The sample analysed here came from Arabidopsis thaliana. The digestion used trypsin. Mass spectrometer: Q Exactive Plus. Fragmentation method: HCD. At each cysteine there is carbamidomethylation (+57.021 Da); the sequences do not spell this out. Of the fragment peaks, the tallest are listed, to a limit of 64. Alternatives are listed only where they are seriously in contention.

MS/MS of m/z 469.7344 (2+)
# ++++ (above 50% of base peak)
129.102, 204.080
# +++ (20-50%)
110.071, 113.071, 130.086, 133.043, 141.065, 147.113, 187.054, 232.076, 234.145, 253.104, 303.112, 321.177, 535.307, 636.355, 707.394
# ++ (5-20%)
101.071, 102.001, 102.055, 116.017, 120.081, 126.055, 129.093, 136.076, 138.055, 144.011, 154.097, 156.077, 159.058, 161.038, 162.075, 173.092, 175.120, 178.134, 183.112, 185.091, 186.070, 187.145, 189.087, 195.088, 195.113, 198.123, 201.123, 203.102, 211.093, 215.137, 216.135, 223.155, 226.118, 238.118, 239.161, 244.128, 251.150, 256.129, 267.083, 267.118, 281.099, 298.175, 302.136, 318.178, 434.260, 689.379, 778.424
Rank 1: CAATTLSSK (99%)
PTMs: only the fixed ones
Elemental formula: C37H67N11O15S
Precursor mass error: +0.4 ppm
Matched intensity: 56%
Bond coverage: 8 of 8
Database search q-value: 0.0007
Species: Arabidopsis thaliana
Order not shown by the fragments: none
Matched peaks:
ion	m/z
y1+ +K	147.113
y2+ +S	234.145
y3+ +S	321.177
y4+ +L	434.260
y5+ +T	535.307
y6+ +T	636.355
y7+ +A	707.394
y8+ +A	778.424
b2+ +CA	232.076
b3+ +A	303.112
y1-H2O+	129.102
y1-NH3+	130.086
y2-H2O+	216.135
y7-H2O+	689.379
a1+	133.043
a2+	204.080
int. AT	173.092
int. LS-H2O	183.112
int. TT-H2O	185.091
int. TL-CO	187.145
int. LS	201.123
int. TT	203.102
int. TL	215.137
int. AAT-H2O	226.118
int. AAT	244.128